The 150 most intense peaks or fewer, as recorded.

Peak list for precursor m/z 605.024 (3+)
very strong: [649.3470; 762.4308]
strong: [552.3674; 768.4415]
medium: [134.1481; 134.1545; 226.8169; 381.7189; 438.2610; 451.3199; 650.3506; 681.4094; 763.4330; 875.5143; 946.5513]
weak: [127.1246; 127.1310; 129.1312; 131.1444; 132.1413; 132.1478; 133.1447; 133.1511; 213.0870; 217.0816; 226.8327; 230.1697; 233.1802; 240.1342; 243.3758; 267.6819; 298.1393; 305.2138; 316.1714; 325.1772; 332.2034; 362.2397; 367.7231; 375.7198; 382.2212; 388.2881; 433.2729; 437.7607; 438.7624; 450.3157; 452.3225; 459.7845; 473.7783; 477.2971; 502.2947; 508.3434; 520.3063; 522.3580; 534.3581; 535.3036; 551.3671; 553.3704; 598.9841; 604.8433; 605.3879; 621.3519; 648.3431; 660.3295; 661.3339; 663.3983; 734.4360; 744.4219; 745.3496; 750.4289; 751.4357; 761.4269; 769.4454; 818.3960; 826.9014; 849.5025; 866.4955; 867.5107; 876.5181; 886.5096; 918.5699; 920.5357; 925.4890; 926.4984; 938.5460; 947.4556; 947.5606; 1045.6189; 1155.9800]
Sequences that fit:
- [TMTpro]-GASEILAVSETK[TMTpro]: high, 99%
Formula: C67[13C]14H139N15[15N]4O26; Calculated monoisotopic mass: 1812.0490 Da; Explained intensity: 78%; Bond coverage: 11 of 11; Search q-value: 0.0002; Precursor neutral mass: 1812.050 Da
What each peak is: 451.3199 -> y1+; 552.3674 -> y2+; 681.4094 -> y3+; 768.4415 -> y4+; 867.5107 -> y5+; 938.5460 -> y6+; 362.2397 -> b1+; 433.2729 -> b2+; 520.3063 -> b3+; 649.3470 -> b4+; 762.4308 -> b5+; 875.5143 -> b6+; 946.5513 -> b7+; 1045.6189 -> b8+; 534.3581 -> y2-H2O+; 267.6819 -> y2-H2O++; 663.3983 -> y3-H2O+; 332.2034 -> y3-H2O++; 750.4289 -> y4-H2O+; 375.7198 -> y4-H2O++; 849.5025 -> y5-H2O+; 920.5357 -> y6-H2O+; 502.2947 -> b3-H2O+; 744.4219 -> b5-H2O+; 621.3519 -> a4+; 734.4360 -> a5+; 217.0816 -> internal SE; 305.2138 -> tag ion; 127.1246 -> tag reporter; 127.1310 -> tag reporter; 129.1312 -> tag reporter; 131.1444 -> tag reporter; 132.1413 -> tag reporter; 132.1478 -> tag reporter; 133.1447 -> tag reporter; 133.1511 -> tag reporter; 134.1481 -> tag reporter; 134.1545 -> tag reporter; 452.3225 -> y1+ isotope; 553.3704 -> y2+ isotope; 650.3506 -> b4+ isotope; 751.4357 -> y4-H2O+ isotope; 763.4330 -> b5+ isotope; 769.4454 -> y4+ isotope; 876.5181 -> b6+ isotope; 947.5606 -> b7+ isotope

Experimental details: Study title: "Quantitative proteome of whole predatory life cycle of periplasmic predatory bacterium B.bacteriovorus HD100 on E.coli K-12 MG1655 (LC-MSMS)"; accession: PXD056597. Organism(s): Bdellovibrio bacteriovorus HD100. Recorded for this sample: strain: HD100 and K-12 MG1655; material: cell pellet; genotype: wild type; medium: Ca/HEPES buffer. The proteins had been digested by trypsin. Run on Orbitrap Fusion Lumos.